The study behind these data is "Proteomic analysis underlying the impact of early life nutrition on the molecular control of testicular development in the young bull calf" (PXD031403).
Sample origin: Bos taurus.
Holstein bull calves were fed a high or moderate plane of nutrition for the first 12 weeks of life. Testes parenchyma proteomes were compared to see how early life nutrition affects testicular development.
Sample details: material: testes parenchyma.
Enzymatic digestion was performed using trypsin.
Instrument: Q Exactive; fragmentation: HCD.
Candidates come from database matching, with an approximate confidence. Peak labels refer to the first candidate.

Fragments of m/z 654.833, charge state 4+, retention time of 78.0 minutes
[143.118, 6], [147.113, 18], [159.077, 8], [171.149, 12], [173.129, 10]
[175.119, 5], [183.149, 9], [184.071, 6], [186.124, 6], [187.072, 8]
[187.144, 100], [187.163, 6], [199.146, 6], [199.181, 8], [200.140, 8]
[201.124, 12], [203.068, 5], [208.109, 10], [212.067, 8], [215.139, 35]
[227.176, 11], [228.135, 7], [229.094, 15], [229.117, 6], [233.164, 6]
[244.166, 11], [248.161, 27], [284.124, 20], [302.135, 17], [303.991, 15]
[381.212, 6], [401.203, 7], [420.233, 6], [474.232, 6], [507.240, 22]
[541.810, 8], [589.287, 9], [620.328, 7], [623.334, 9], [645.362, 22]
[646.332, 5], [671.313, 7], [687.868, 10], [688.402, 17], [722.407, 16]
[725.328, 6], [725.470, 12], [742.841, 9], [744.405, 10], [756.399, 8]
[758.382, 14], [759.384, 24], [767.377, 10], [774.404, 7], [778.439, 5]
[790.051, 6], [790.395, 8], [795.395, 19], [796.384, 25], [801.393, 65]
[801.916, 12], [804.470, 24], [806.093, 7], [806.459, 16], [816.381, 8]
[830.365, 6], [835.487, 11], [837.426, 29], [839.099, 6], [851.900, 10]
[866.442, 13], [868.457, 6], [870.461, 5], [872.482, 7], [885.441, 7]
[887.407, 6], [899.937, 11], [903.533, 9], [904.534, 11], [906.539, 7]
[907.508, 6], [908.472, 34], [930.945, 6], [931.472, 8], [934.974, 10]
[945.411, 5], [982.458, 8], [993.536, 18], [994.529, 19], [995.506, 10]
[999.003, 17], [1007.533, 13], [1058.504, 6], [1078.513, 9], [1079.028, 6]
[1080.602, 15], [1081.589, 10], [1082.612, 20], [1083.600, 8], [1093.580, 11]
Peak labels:
- y1, 147.113
- y2, 248.161
- y5, 507.240
- y6, 620.328
- y12 2+, 687.868
- y13 2+, 744.405
- y14 2+, 801.916
- y15 2+, 866.442
- y16 2+, 930.945
- y20 3+, 801.393
- y21 3+, 839.099
- b2, 215.139
- b6, 756.399
- b7, 885.441
- b14 2+, 870.461
- b15 2+, 934.974
- b16 2+, 999.003
- b20 3+, 790.395
- a2, 187.144
Interpretation: TIQRQEEEDLLRVEEQLGSDTK, probability 99%
Molecular formula: C108H182N32O43
Monoisotopic mass: 2615.3039 Da
Cleavages seen: 13 of 21
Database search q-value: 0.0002
Species: Bos taurus
Observed mass: 2615.303 Da
Stretches of unproven order: Q3-E6, L11-E14, G18-D20